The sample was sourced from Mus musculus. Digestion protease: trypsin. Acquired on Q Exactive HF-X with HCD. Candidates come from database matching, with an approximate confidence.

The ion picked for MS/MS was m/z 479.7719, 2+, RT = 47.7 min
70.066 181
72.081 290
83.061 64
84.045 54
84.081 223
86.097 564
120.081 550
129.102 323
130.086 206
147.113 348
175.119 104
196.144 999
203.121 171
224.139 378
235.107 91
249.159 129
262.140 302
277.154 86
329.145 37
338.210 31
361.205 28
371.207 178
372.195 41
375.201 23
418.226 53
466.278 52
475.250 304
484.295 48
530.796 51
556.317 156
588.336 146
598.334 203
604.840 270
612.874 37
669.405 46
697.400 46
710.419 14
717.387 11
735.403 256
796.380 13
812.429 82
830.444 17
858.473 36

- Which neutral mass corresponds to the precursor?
  957.529 Da [(m/z − 1.00728) × 2].

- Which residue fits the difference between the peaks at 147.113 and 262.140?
  The spacing comes out at 115.027. That corresponds to aspartate (D), residue mass 115.027.

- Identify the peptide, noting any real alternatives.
  AYHLLVDK (very likely)

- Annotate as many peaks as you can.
  V immonium	72.081
K-NH3 immonium	84.081
L/I immonium	86.097
y1-H2O	129.102
y1-NH3	130.086
y1	147.113
b2	235.107
y2	262.140
y3	361.205
b5	598.334
a6	669.405
b6	697.400
b7	812.429

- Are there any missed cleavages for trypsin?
  Missed cleavages: none.